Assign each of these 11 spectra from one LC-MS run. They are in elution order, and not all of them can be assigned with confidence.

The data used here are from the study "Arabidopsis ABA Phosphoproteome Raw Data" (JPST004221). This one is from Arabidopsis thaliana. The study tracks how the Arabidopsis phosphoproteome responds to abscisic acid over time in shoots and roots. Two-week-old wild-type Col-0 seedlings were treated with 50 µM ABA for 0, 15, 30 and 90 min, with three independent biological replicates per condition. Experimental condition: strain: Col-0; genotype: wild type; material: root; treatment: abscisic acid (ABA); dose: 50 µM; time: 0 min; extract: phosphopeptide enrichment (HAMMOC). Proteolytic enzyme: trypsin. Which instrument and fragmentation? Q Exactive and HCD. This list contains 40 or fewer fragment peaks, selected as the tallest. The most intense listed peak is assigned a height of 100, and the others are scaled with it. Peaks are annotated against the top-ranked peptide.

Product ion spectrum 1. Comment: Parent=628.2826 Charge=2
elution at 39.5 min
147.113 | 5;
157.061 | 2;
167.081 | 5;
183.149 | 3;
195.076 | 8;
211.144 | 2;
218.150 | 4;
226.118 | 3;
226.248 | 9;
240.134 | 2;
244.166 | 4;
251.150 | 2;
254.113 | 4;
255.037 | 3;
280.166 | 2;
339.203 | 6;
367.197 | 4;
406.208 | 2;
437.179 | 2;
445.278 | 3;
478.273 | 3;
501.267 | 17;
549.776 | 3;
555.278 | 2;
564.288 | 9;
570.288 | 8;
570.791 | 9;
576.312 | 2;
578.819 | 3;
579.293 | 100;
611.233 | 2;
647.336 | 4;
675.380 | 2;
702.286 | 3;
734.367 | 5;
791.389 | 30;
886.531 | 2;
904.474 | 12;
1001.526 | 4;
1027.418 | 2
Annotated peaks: 147.113 [y1]; 218.150 [y2]; 445.278 [y4]; 647.336 [y6]; 734.367 [y7]; 791.389 [y8]; 904.474 [y9]; 1001.526 [y10]; 501.267 [y10++]; 255.037 [b2]; 157.061 [b2-H3PO4]; 254.113 [b3-H3PO4]; 367.197 [b4-H3PO4]; 579.293 [precursor-H3PO4++]; 183.149 [int PL-CO]; 211.144 [int PL]
Best candidate: SS(+79.97)PLGSSDNLAK
Confidence: medium, 75%
Other possibilities: S(+79.97)SPLGSSDNLAK - very low, 25%

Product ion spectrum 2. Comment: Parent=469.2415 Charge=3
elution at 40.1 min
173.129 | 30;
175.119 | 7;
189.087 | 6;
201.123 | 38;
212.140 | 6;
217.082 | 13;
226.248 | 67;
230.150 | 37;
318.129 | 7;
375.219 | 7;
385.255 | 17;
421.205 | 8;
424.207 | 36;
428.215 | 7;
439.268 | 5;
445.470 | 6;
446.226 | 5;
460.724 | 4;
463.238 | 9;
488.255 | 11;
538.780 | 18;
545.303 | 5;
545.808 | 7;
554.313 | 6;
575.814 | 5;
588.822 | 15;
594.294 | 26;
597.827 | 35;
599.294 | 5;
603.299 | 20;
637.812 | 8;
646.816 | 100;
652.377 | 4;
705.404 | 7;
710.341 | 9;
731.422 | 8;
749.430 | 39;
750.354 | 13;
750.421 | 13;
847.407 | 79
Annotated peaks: 175.119 [y1]; 385.255 [y3]; 750.354 [y6]; 847.407 [y7]; 424.207 [y7++]; 488.255 [y8++]; 538.780 [y9++]; 603.299 [y10++]; 646.816 [y11++]; 201.123 [b2]; 652.377 [y6-H3PO4]; 749.430 [y7-H3PO4]; 375.219 [y7-H3PO4++]; 439.268 [y8-H3PO4++]; 554.313 [y10-H3PO4++]; 594.294 [y10-H2O++]; 597.827 [y11-H3PO4++]; 637.812 [y11-H2O++]; 173.129 [a2]; 463.238 [precursor-H2O+++]; 189.087 [int SE-CO]; 212.140 [int TK-H2O]; 217.082 [int SE]; 230.150 [int TK]; 318.129 [int SET]; 446.226 [int SETK]
Best candidate: ISETKPPTS(+79.97)PLR
Confidence: fairly high, 90%
Other possibilities: ISETKPPT(+79.97)SPLR - very low, 10%

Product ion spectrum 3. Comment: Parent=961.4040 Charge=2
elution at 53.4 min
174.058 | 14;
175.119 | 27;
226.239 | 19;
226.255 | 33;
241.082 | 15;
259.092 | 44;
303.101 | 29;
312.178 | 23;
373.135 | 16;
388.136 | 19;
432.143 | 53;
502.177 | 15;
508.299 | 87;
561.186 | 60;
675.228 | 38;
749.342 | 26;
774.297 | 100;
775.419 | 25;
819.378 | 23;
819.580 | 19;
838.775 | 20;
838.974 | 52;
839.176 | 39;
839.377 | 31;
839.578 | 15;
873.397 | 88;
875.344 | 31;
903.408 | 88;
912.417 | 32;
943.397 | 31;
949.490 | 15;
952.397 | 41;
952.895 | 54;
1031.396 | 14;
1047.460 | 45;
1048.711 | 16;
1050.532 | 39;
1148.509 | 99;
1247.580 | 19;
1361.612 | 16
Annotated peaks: 175.119 [y1]; 312.178 [y2]; 508.299 [y4]; 873.397 [y7]; 1047.460 [y9]; 1148.509 [y10]; 1247.580 [y11]; 1361.612 [y12]; 174.058 [b1]; 303.101 [b2]; 432.143 [b3]; 561.186 [b4]; 675.228 [b5]; 774.297 [b6]; 875.344 [b7]; 775.419 [y7-H3PO4]; 943.397 [y8-NH3]; 949.490 [y9-H3PO4]; 1050.532 [y10-H3PO4]; 1031.396 [b9-H2O]; 912.417 [precursor-H3PO4++]; 952.397 [precursor-H2O++]; 952.895 [precursor-NH3++]; 241.082 [int EE-H2O]; 259.092 [int EE]; 373.135 [int EEN]; 388.136 [int EEE]; 502.177 [int EEEN]
Best candidate: (+42.01)-MEEENVTSSPST(+79.97)PVHR
Confidence: medium, 80%
Other possibilities: (+42.01)-MEEENVTSSPS(+79.97)TPVHR - very low, 15%

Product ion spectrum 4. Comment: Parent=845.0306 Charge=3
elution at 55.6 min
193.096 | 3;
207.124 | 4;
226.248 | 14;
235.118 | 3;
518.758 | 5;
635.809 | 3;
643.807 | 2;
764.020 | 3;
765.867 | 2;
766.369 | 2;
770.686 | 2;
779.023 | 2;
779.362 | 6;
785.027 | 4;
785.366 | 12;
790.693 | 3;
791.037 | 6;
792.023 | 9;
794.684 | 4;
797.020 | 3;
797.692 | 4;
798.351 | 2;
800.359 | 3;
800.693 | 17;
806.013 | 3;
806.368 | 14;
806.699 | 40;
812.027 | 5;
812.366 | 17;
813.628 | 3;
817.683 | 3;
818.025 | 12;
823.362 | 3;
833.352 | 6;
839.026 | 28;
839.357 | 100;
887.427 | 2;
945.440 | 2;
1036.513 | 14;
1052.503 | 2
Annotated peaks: 518.758 [y10++]; 635.809 [y12++]; 765.867 [y14++]; 887.427 [y16++]; 812.366 [precursor-H3PO4+++]; 839.026 [precursor-H2O+++]; 207.124 [int PH-CO]; 235.118 [int PH]; 766.369 [y14++ M+1]
Best candidate: QTTS(+79.97)M(+15.99)DKDM(+15.99)IPHPTSGSTLSMR
Confidence: very low, 30%
Other possibilities: QT(+79.97)TSM(+15.99)DKDM(+15.99)IPHPTSGSTLSMR - very low, 15%; QTT(+79.97)SM(+15.99)DKDM(+15.99)IPHPTSGSTLSMR - very low, 15%

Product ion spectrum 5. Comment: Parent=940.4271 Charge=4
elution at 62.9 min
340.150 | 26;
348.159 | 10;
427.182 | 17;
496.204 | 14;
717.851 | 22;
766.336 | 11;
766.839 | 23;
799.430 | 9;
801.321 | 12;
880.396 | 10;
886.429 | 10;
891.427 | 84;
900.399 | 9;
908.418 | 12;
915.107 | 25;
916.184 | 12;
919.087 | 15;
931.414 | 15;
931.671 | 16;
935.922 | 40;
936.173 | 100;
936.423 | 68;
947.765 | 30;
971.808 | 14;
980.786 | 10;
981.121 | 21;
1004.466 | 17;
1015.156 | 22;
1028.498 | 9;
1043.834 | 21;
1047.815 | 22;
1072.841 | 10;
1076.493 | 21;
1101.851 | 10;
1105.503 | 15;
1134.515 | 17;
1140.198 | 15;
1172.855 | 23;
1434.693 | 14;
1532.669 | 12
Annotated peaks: 799.430 [y8]; 947.765 [y27+++]; 980.786 [y28+++]; 1004.466 [y29+++]; 1076.493 [y31+++]; 1105.503 [y32+++]; 1134.515 [y33+++]; 1172.855 [y34+++]; 1028.498 [y20-H3PO4++]; 340.150 [b3-H2O]; 427.182 [b4-H2O]; 801.321 [b8-H2O]; 900.399 [b9-H2O]; 935.922 [precursor-H2O++++]; 936.173 [precursor-NH3++++]; 936.423 [precursor-NH3++++ M+1]; 981.121 [y28+++ M+1]
Best candidate: ELDSSSEAVSGNSDKVGADDLS(+79.97)DSEKEKPNLVGDGK
Confidence: low, 40%
Other possibilities: ELDSSSEAVSGNSDKVGADDLSDS(+79.97)EKEKPNLVGDGK - very low, 35%

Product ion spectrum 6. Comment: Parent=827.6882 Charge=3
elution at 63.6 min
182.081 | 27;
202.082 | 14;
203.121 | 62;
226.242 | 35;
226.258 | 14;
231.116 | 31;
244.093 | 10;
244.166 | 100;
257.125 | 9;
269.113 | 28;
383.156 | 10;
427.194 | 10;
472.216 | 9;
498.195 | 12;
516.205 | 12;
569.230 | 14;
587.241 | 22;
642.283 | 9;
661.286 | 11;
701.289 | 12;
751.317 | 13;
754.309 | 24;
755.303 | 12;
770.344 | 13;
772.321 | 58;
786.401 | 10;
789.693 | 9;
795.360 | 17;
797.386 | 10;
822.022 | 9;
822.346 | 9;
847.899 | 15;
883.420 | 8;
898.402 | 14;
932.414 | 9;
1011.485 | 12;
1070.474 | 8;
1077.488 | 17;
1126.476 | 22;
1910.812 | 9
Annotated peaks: 244.166 [y2]; 786.401 [y8]; 231.116 [b2]; 1070.474 [b22-H3PO4++]; 203.121 [a2]; 822.022 [precursor-NH3+++]; 244.093 [int GDA]
Best candidate: MVTDGDATSEVS(+79.97)DGLHPSSGVDPK
Confidence: very low, 30%
Other possibilities: MVTDGDATS(+79.97)EVSDGLHPSSGVDPK - very low, 10%; MVT(+79.97)DGDATSEVSDGLHPSSGVDPK - very low, 5%; MVTDGDAT(+79.97)SEVSDGLHPSSGVDPK - very low, 5%

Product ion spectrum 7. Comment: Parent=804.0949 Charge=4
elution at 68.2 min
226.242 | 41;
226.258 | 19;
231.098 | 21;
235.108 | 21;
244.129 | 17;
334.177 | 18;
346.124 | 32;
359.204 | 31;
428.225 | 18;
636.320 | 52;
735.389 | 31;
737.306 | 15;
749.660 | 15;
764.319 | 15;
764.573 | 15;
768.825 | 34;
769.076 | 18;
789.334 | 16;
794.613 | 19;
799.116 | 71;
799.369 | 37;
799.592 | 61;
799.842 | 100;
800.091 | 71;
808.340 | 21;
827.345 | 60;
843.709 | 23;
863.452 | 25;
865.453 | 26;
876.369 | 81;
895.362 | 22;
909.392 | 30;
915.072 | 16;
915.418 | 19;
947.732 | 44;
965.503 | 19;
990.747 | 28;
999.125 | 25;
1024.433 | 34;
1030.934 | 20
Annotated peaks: 359.204 [y3]; 895.362 [y16++]; 789.334 [y21+++]; 808.340 [y22+++]; 827.345 [y23+++]; 876.369 [y24+++]; 909.392 [y25+++]; 947.732 [y26+++]; 990.747 [y27+++]; 1024.433 [y28+++]; 244.129 [b3]; 428.225 [y4-H3PO4]; 799.592 [precursor-H2O++++]; 799.842 [precursor-NH3++++]; 231.098 [int TE]; 346.124 [int TED]; 800.091 [precursor-NH3++++ M+1]
Best candidate: AATEDVFGGPDHNIDSDTSLDDSEAKS(+79.97)PSR
Confidence: medium, 80%
Other possibilities: none

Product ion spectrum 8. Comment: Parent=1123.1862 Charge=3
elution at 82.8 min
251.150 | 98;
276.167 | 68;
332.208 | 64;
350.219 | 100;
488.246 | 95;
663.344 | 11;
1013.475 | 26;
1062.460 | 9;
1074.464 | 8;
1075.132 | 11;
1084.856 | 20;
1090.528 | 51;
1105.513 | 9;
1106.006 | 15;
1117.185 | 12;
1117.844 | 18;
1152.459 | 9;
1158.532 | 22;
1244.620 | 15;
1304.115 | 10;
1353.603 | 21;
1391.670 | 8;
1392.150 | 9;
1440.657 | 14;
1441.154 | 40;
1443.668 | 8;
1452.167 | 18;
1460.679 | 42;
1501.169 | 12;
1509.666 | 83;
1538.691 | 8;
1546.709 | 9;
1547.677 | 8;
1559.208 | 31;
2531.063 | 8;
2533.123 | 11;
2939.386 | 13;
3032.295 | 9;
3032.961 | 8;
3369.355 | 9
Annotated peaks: 276.167 [y2]; 488.246 [y4]; 1158.532 [y10]; 1443.668 [y13]; 1013.475 [y18++]; 1509.666 [y27++]; 1559.208 [y28++]; 251.150 [b2]; 350.219 [b3]; 663.344 [b6]; 1105.513 [b20++]; 1440.657 [b26++]; 1546.709 [b28++]; 1304.115 [y24-H3PO4++]; 1460.679 [y27-H3PO4++]; 1501.169 [y27-NH3++]; 332.208 [b3-H2O]; 1244.620 [b12-H3PO4]; 1391.670 [b26-H3PO4++]; 1090.528 [precursor-H3PO4+++]; 1117.185 [precursor-H2O+++]; 1106.006 [b20++ M+1]; 1441.154 [b26++ M+1]
Best candidate: HLVPSEPSLQSS(+79.97)PAREEGEVPESELDPDTR
Confidence: low, 50%
Other possibilities: HLVPSEPS(+79.97)LQSSPAREEGEVPESELDPDTR - very low, 25%; HLVPSEPSLQS(+79.97)SPAREEGEVPESELDPDTR - very low, 15%

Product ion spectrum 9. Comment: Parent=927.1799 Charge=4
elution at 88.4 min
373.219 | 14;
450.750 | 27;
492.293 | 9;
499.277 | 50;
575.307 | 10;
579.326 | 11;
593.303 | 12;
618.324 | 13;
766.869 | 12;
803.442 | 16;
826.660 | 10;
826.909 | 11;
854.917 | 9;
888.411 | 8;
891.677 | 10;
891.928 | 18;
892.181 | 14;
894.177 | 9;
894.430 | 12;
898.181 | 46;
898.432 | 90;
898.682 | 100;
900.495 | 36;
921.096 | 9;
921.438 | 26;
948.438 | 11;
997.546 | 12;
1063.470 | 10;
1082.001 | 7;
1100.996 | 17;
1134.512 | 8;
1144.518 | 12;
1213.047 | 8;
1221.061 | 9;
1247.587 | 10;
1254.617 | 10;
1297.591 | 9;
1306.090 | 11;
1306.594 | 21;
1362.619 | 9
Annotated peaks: 373.219 [y3]; 593.303 [y5]; 803.442 [y7]; 900.495 [y8]; 450.750 [y8++]; 997.546 [y9]; 499.277 [y9++]; 1221.061 [b22++]; 1247.587 [y11-H2O]; 1082.001 [b20-H2O++]; 1306.090 [b24-H3PO4++]; 1306.594 [b24-H3PO4++ M+1]
Best candidate: (+42.01)-MNPSEQNHLSVEKPSQTSSGPYTS(+79.97)PPPIGYPTR
Confidence: very low, 25%
Other possibilities: (+42.01)-MNPS(+79.97)EQNHLSVEKPSQTSSGPYTSPPPIGYPTR - very low, 5%; (+42.01)-MNPSEQNHLS(+79.97)VEKPSQTSSGPYTSPPPIGYPTR - very low, 5%
Probable second peptide in the scan: IGIAHSPAWFEAHDLADSQDGASIDR, charge 3, m/z 927.11; its peaks: 492.293 [b5]; 579.326 [b6]; 618.324 [y6]; 948.438 [y9]; 1063.470 [y10]; 1362.619 [y13]

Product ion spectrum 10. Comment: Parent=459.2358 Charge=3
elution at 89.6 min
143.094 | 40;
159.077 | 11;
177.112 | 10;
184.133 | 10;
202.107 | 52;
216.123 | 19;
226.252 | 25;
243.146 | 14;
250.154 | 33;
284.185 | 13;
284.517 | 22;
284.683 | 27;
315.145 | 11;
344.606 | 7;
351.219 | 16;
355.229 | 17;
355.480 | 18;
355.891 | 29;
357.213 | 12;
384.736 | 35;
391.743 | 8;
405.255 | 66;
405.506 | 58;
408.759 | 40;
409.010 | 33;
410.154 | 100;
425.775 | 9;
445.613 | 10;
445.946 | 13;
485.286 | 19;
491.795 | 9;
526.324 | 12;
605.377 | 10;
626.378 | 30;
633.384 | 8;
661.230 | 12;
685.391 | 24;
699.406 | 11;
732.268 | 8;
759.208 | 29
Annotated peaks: 605.377 [y5]
Best candidate: S(+79.97)RSFVNFGLIR
Confidence: very low, 35%
Other possibilities: SRS(+79.97)FVNFGLIR - very low, 25%

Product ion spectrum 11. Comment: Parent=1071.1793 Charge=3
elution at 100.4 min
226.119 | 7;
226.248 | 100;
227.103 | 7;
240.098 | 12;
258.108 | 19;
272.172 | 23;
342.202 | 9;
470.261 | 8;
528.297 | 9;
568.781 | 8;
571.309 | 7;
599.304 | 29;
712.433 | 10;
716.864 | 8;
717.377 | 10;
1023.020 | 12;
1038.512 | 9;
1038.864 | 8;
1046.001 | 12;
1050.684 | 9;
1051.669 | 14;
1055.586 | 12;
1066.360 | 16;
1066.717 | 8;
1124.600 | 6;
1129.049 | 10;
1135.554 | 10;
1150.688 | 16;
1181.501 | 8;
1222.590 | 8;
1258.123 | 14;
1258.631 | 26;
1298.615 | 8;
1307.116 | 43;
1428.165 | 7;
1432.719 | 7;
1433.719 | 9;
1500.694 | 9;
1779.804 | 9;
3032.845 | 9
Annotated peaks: 272.172 [y2]; 1055.586 [y10]; 528.297 [y10++]; 1222.590 [y11]; 1432.719 [y13]; 716.864 [y13++]; 1307.116 [y24++]; 342.202 [b3]; 470.261 [b4]; 599.304 [b5]; 1779.804 [b16]; 1124.600 [y11-H3PO4]; 1023.020 [y20-H3PO4++]; 1258.123 [y24-H3PO4++]; 571.309 [a5]; 1038.512 [precursor-H3PO4+++]; 1258.631 [y24-H3PO4++ M+1]; 1433.719 [y13 M+1]
Best candidate: VLEQEPEMLPC(+57.02)HASASPLS(+79.97)PQLSSLGTPR
Confidence: fairly high, 90%
Other possibilities: none